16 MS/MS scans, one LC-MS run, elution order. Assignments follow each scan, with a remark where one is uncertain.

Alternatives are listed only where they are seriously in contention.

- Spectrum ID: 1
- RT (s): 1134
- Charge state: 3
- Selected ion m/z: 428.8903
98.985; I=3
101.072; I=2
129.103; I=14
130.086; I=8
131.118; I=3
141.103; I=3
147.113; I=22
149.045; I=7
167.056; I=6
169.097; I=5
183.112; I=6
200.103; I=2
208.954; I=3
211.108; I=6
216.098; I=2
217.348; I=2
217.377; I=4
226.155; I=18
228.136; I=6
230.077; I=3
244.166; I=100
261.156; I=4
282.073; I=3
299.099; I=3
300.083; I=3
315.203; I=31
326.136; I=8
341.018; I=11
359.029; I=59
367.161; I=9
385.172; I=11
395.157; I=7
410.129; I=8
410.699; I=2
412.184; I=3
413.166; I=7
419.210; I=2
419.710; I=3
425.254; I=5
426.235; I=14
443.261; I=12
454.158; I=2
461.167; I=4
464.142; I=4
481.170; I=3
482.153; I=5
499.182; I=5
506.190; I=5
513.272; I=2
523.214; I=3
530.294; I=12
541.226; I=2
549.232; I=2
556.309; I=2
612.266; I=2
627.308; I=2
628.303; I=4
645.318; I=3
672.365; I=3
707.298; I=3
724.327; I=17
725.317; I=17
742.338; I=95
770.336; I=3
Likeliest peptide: no confident match

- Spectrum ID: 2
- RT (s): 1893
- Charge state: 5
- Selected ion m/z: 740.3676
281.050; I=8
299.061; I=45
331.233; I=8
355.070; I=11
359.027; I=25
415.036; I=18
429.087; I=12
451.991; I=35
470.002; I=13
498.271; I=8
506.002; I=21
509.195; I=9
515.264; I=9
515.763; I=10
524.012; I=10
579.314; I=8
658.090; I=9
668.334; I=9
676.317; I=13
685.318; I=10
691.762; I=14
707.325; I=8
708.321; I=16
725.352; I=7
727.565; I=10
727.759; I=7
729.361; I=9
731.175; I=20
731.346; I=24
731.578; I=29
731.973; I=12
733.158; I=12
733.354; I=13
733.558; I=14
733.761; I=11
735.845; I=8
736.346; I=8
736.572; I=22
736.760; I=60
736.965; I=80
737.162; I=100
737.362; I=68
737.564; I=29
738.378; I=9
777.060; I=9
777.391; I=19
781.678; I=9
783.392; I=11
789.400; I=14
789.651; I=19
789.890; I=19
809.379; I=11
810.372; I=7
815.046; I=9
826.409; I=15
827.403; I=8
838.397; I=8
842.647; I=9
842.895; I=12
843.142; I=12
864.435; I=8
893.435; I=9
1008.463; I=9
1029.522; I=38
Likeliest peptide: no confident match

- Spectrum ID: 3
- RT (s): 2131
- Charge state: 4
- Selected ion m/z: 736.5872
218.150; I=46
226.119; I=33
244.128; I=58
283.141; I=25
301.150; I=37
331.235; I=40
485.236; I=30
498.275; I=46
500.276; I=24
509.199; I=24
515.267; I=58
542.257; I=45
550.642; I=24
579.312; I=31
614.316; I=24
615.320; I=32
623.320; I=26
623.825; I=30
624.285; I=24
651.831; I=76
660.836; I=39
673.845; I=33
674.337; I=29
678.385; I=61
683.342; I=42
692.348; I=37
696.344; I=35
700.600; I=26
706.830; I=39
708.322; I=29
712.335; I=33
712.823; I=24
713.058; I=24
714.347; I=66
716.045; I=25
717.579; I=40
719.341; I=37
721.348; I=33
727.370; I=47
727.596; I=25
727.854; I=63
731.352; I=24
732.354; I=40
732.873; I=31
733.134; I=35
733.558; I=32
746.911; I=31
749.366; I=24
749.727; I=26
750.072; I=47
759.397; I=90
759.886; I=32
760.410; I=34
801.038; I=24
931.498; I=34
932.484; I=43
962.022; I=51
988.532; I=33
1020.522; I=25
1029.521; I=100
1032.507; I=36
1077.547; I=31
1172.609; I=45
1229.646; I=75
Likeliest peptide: unknown

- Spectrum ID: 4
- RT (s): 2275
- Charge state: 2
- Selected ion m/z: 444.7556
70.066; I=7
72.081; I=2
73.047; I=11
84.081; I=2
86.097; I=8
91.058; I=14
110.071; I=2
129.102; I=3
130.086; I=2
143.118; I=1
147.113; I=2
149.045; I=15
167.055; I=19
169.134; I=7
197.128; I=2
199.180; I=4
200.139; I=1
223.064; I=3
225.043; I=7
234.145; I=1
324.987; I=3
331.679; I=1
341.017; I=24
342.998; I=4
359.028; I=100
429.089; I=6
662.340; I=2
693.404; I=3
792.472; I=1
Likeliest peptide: LIEADISK
How sure: 65%
Not ruled out: nothing close
Marked peaks: 84.08 immonium K-NH3, 86.10 immonium L/I, 129.10 y1-H2O, 130.09 y1-NH3, 147.11 y1, 199.18 a2, 234.15 y2, 662.34 y6

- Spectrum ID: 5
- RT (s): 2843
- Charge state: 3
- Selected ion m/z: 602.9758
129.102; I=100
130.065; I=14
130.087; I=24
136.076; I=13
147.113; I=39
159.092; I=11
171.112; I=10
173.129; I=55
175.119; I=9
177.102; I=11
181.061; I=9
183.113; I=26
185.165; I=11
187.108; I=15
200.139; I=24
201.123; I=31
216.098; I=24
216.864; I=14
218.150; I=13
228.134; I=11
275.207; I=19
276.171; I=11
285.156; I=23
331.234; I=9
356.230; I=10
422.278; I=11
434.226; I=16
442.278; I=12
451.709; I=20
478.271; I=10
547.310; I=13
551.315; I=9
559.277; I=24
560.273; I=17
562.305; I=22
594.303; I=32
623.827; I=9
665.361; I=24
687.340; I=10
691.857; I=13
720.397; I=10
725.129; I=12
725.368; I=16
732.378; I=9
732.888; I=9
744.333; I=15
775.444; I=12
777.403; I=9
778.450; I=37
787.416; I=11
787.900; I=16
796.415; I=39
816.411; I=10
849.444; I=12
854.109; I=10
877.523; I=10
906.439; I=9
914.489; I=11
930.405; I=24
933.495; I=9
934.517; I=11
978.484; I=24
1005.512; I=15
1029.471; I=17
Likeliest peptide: no reliable match

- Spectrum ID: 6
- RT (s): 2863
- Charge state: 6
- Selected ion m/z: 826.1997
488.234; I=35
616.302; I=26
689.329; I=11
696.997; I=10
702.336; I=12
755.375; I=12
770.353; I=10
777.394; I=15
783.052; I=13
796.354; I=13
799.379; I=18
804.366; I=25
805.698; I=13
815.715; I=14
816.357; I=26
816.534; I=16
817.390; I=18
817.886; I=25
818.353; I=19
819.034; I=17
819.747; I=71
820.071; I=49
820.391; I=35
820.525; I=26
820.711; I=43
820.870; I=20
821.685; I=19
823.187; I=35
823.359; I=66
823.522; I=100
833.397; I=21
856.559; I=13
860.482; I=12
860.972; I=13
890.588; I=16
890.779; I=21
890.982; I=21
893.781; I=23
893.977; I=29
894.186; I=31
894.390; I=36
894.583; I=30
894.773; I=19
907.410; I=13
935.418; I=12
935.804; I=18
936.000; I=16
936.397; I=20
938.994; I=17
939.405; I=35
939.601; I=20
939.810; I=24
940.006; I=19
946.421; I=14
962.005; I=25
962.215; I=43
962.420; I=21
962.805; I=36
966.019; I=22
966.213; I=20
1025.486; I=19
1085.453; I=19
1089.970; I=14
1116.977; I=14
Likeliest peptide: no confident match

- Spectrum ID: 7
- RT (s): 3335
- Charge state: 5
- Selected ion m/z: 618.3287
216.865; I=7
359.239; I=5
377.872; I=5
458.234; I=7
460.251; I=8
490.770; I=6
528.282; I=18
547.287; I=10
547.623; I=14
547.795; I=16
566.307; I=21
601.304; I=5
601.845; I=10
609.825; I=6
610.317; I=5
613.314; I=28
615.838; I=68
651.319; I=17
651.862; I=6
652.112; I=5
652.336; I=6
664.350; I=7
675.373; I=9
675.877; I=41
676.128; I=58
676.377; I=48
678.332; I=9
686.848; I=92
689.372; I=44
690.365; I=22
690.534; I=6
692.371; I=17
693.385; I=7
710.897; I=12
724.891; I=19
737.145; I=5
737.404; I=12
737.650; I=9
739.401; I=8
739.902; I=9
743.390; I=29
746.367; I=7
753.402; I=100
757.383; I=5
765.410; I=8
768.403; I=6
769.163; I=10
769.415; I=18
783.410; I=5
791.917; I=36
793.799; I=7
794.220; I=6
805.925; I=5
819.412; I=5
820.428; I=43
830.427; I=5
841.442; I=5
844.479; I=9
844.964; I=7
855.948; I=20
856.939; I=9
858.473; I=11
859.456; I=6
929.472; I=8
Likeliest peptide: unidentified

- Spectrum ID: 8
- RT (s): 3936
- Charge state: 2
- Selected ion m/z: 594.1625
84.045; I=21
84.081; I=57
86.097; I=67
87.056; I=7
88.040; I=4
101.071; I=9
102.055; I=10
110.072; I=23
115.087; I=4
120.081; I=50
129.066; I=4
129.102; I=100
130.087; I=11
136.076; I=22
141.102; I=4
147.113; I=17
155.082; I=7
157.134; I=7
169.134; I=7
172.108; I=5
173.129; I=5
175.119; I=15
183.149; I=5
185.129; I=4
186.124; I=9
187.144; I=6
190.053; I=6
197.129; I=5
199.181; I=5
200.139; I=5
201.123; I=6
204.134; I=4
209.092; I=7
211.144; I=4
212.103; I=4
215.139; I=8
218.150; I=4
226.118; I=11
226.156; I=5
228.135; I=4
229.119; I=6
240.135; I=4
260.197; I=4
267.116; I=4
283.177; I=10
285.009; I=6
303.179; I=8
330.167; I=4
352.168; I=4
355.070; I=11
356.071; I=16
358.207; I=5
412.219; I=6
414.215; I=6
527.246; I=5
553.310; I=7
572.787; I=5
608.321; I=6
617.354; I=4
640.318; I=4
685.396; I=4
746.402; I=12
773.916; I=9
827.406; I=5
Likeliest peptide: none found

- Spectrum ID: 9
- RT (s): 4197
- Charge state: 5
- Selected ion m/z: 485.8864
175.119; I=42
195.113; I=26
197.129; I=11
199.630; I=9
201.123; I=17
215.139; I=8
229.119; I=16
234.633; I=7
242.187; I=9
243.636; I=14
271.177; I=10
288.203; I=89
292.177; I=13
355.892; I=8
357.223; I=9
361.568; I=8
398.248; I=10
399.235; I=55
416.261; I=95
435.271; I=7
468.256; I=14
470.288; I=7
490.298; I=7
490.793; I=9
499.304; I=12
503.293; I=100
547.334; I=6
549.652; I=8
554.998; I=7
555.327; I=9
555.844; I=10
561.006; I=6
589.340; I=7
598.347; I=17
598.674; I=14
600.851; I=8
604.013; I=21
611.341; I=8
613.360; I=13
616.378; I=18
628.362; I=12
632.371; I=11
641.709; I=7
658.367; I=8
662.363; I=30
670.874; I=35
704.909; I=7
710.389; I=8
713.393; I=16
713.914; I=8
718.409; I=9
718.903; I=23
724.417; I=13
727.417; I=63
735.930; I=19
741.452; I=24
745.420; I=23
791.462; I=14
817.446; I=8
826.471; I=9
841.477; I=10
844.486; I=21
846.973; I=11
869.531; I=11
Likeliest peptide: none found

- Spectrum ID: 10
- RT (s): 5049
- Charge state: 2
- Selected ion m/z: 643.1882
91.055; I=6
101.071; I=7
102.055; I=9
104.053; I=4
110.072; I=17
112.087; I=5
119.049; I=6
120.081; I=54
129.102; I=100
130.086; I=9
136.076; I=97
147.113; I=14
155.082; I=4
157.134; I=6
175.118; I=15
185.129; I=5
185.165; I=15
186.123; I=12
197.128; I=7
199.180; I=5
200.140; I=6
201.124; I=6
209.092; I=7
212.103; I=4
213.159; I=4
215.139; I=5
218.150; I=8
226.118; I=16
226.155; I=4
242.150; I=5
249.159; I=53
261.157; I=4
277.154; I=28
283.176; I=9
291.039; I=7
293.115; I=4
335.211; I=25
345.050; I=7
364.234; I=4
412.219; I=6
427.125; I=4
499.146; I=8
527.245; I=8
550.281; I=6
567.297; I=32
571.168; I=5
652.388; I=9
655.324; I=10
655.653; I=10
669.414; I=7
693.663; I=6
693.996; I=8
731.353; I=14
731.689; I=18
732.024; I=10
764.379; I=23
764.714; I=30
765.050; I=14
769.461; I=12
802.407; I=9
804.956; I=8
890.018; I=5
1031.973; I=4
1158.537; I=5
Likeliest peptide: no peptide assigned

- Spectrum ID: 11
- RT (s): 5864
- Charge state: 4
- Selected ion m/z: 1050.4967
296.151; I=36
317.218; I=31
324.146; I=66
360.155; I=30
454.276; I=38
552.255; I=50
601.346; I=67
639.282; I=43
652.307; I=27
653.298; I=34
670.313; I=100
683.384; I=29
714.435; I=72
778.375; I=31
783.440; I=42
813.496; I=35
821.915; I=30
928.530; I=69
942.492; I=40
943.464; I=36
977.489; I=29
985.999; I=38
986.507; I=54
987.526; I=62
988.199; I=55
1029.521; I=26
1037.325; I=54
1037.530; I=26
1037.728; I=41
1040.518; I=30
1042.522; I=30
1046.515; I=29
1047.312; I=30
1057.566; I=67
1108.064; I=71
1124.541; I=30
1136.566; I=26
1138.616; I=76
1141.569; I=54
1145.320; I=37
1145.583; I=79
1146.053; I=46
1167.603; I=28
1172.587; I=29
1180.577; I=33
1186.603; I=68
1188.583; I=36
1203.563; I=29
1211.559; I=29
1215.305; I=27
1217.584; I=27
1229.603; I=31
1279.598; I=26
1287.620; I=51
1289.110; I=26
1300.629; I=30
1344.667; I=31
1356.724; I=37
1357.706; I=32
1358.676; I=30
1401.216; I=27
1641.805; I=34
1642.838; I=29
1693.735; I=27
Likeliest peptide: no confident match

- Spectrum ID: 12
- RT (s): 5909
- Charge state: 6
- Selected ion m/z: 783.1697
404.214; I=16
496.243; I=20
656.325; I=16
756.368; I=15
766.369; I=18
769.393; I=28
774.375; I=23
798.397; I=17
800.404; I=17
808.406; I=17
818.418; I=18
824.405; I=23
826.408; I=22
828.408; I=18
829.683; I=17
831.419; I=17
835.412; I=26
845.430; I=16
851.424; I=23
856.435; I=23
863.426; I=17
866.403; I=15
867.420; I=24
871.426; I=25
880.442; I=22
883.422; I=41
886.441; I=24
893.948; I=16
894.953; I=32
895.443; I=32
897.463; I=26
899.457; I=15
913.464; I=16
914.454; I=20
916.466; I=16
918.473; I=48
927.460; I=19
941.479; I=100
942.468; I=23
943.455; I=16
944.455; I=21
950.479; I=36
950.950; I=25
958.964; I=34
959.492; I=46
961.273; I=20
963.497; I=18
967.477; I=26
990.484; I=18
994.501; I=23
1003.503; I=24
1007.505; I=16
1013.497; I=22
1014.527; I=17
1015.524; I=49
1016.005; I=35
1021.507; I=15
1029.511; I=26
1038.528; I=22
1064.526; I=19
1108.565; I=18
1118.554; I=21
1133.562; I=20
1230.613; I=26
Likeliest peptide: none found

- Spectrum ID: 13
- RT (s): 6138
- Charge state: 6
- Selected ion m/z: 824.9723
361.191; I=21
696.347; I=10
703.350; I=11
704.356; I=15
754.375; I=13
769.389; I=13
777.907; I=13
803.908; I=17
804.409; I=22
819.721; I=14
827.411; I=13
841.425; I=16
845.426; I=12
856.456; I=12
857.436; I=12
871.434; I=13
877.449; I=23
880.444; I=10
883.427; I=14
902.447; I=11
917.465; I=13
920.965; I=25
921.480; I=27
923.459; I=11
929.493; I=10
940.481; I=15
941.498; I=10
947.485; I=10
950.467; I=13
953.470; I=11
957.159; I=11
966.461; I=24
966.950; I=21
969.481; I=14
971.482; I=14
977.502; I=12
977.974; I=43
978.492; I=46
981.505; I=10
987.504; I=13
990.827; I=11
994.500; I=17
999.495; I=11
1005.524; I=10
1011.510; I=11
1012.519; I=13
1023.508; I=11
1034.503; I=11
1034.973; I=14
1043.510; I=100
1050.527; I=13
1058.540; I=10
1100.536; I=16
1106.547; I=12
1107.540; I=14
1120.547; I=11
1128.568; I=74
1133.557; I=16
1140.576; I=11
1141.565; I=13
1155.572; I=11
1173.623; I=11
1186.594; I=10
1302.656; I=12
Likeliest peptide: unassigned

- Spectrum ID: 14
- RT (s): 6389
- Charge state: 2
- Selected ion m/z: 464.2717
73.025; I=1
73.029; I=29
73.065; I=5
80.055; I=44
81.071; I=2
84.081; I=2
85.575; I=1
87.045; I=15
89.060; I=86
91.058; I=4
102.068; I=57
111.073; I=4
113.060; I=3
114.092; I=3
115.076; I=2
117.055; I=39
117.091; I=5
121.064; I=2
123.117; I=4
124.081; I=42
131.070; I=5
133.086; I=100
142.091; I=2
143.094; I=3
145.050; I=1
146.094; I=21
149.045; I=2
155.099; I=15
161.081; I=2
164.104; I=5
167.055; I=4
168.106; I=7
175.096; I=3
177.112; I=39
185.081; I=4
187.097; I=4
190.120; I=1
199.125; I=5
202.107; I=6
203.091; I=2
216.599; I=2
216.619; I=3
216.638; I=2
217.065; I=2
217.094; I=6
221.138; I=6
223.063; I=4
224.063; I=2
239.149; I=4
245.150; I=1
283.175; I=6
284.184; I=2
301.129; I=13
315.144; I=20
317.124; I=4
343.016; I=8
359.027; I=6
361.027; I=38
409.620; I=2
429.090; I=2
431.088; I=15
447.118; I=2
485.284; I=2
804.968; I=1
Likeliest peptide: no peptide assigned

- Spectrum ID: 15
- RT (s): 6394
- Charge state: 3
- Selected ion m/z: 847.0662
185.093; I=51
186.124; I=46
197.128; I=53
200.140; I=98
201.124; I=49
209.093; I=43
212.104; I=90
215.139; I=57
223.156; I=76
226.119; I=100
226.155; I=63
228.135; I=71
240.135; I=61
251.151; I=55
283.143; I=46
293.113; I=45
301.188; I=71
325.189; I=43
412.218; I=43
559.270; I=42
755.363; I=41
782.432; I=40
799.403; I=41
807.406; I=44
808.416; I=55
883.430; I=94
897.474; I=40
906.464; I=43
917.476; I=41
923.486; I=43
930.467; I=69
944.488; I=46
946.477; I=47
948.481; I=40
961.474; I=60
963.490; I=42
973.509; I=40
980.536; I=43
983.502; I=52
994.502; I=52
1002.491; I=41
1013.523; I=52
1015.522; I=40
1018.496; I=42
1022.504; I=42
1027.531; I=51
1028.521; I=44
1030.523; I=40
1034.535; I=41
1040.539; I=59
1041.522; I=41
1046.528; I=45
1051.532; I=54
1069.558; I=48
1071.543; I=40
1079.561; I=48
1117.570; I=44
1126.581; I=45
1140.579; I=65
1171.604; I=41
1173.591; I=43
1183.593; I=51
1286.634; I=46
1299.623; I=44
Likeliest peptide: unknown

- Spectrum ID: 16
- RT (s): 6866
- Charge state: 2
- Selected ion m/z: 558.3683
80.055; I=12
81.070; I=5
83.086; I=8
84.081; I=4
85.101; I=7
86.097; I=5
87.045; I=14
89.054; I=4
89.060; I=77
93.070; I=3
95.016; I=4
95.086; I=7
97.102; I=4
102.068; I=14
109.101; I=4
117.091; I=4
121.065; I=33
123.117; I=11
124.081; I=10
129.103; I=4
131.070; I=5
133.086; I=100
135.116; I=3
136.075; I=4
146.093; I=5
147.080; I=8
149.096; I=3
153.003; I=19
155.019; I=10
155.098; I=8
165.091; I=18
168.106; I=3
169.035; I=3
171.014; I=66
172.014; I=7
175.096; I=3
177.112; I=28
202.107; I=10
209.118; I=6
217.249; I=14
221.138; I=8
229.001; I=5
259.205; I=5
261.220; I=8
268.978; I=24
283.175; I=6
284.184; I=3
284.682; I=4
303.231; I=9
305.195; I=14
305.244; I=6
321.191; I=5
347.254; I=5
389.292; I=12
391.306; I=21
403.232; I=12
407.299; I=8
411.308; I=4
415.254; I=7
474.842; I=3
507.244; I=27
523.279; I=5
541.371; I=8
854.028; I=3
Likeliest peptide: none found

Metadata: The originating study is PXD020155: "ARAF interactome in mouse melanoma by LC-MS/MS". The sample originates from Mus musculus. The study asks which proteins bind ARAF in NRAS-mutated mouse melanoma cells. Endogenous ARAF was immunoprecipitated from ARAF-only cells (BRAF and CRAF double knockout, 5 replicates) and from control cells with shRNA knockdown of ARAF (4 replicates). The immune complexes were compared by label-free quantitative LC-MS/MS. Conditions of this sample: strain: NRAS-mutated mouse melanoma cells; material: cultured melanoma cells; medium: HAM F-12 with 10% fetal bovine serum; extract: anti-ARAF immunoprecipitation, on-bead tryptic digest. Proteolytic enzyme: trypsin. How were the spectra acquired? On Q Exactive HF-X, using HCD.